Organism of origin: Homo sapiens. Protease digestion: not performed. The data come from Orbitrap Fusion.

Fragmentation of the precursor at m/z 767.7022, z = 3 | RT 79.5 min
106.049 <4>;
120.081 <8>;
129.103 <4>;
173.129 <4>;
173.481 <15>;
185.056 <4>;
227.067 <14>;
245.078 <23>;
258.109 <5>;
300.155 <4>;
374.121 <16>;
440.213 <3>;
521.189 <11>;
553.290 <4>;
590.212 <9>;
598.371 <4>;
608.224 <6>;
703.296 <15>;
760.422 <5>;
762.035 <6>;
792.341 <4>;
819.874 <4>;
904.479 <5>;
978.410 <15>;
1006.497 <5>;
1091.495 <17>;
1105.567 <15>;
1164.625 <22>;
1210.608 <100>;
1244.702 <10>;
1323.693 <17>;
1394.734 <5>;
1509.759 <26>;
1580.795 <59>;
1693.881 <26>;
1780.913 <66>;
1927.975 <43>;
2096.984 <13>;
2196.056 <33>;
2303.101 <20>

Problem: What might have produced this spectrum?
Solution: [+42.0106]-SDEFSLADALPEHSPAKTSAVS 99%

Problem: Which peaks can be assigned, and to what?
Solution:
* 106.049 = y1
* 760.422 = y8
* 1210.608 = y12
* 1323.693 = y13
* 1394.734 = y14
* 1509.759 = y15
* 1580.795 = y16
* 1693.881 = y17
* 1780.913 = y18
* 1927.975 = y19
* 245.078 = b2
* 374.121 = b3
* 521.189 = b4
* 608.224 = b5
* 792.341 = b7
* 978.410 = b9
* 1091.495 = b10
* 819.874 = b15²⁺
* 2096.984 = b20
* 2196.056 = b21
* 227.067 = b2-H2O
* 590.212 = b5-H2O
* 703.296 = b6-H2O
* 258.109 = int(ADA)
* 300.155 = int(LAD)
* 120.081 = immonium F

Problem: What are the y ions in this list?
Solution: y1, y8, y12, y13, y14, y15, y16, y17, y18 and y19.